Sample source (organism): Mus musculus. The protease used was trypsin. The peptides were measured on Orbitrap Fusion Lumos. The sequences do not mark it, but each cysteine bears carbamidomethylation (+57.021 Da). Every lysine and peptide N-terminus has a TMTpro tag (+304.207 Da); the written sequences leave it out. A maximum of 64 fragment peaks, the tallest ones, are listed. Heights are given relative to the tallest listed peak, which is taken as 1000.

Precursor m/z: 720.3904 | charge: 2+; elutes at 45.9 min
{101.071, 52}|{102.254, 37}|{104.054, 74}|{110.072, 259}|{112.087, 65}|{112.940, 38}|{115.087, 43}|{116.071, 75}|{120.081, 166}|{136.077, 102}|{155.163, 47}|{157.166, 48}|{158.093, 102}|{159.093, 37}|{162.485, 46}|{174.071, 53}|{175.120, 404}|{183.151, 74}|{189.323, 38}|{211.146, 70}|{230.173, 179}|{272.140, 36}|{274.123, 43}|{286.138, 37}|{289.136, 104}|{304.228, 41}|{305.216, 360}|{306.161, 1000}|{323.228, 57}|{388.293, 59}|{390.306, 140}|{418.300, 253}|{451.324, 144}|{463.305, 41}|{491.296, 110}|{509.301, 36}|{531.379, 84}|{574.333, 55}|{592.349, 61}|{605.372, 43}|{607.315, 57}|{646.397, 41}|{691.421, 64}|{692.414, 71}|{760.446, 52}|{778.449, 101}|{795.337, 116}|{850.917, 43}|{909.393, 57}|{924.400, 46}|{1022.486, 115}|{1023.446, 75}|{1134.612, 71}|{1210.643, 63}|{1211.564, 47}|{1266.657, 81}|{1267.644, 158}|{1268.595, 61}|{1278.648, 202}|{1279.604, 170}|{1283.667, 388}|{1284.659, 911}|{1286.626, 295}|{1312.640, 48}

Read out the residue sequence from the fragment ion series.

The precursor has m/z 720.3904 and charge 2+, which gives a neutral mass of 1438.766 Da.

y fragments, read from the C-terminus, starting with one water and one proton (19.018):
y1 175.120: +156.102 = R
y2 306.161: +131.041 = M
y(n) 909.393: +603.232 = an open gap
y(n) 1022.486: +113.093 = L/I
Delta mass, final y ion to intact peptide (MH+): 417.29 = L/I with the terminal +304.21

b ions, from the N-terminus, starting at a proton (1.007):
b1 418.300: +417.293 = L/I with the terminal +304.21
b2 531.379: +113.079 = L/I
b3 691.421: +160.042 = C(+57.02)
b4 778.449: +87.028 = S
b(n) 1134.612: +356.163 = an open gap
Gap between the last b ion and the whole peptide (MH+, less water): 287.15 = a gap that may be M + R (this step gives no order)

What the steps support is LLCS<356.163>MR; they leave the rest open. L stands for leucine or isoleucine, which have the same mass.

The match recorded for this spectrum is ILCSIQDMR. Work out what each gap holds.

356.163 = IQD (calculated 356.170)
Peptide mass: 1438.760 Da (calculated).

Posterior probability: 0.99
Fragment ions:
306.161,y2
175.120,y1
305.216,intact tag
418.300,b1
390.306,a1
1022.486,y8
289.136,y2-NH3
158.093,y1-NH3
778.449,b4
531.379,b2
104.054,imm. M
1134.612,b7
112.087,imm. R-NH3
691.421,b3
909.393,y7
760.446,b4-H2O
101.071,imm. Q